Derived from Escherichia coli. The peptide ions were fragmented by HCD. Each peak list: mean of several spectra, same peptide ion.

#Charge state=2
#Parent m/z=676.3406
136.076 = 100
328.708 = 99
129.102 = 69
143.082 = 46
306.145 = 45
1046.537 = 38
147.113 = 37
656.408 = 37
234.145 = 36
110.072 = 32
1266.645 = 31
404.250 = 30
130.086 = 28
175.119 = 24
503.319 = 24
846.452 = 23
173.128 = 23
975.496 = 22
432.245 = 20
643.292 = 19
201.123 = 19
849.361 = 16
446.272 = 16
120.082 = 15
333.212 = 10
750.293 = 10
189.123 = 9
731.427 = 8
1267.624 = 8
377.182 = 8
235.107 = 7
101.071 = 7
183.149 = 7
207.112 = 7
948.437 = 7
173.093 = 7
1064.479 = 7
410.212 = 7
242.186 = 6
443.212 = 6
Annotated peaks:
y1 +K: 147.113
y2 +S: 234.145
y3 +V: 333.212
y4 +A: 404.250
y5 +V: 503.319
y7 +EV: 731.427
y8 +D: 846.452
y9 +E: 975.496
y10 +A: 1046.537
b2 +[Methyl]-AG: 143.082
b3 +Y: 306.145
b4 +A: 377.182
b7 +EDE: 750.293
b8 +V: 849.361
b9 +V: 948.437
y1-H2O: 129.102
y1-NH3: 130.086
internal YA-CO: 207.112
internal YA: 235.107
internal DEVV: 443.212
imm. Y: 136.076
ID: [Methyl]-AGYAEDEVVAVSK
Est. probability: 99%
Other possibilities: n/a
Modifications: methylation on the N-terminus
Formula: C59H94N14O22
Matched intensity: 60%
Bonds covered: 11 of 12
From protein: Autonomous glycyl radical cofactor (grcA, P68066)
Protein's organism: Escherichia coli
Order not shown by the fragments: A1-G2